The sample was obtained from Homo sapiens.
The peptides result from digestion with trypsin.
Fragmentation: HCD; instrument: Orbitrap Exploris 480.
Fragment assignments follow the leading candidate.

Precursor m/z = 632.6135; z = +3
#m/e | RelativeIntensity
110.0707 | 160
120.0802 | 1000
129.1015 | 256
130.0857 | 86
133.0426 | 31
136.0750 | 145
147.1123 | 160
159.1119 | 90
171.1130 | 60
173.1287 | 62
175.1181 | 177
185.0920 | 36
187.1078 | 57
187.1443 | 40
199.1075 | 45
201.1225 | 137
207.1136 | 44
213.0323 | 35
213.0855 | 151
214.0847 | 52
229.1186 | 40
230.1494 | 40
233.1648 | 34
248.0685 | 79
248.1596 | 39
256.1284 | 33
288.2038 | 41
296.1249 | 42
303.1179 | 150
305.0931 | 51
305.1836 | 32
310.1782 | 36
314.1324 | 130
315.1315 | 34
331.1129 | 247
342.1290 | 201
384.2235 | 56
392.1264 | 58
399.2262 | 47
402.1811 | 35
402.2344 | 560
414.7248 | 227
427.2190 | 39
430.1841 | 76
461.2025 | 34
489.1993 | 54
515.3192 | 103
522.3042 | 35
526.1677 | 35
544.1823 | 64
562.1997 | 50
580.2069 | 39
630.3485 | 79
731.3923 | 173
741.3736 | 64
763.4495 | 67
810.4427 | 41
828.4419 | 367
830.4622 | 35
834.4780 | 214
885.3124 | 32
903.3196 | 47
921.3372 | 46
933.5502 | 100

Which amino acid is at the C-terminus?
It is lysine (K).

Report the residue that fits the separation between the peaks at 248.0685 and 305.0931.
That is a gap of 57.0246, so it matches glycine (G) (residue mass 57.0215).

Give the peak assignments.
imm F 120.0802 | y4 402.2344 | y8 828.4419 | y1-H2O 129.1015 | y8++ 414.7248 | internal-PDE 342.1290 | y7 731.3923 | y1 147.1123 | internal-PD 213.0855 | internal-DI-CO 201.1225 | internal-TPD 314.1324 | y5 515.3192 | y1-NH3 130.0857 | b2 248.0685 | y6 630.3485 | internal-TP-CO 171.1130 | b4 392.1264 | y4-H2O 384.2235 | internal-PDEF 489.1993 | b3 305.0931 | b6-H2O 562.1997 | b9-H2O 903.3196 | b9 921.3372 | internal-TP 199.1075 | internal-TPD-H2O 296.1249 | y8-H2O 810.4427 | internal-DI 229.1186 | y2-H2O 230.1494 | internal-PTDI 427.2190 | b6 580.2069 | y2 248.1596 | internal-PD-CO 185.0920 | internal-FPTD 461.2025 | internal-PGT 256.1284 | y3 305.1836 | imm C(cam) 133.0426

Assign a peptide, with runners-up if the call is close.
  SC(cam)GSSTPDEFPTDIPGTK | 99%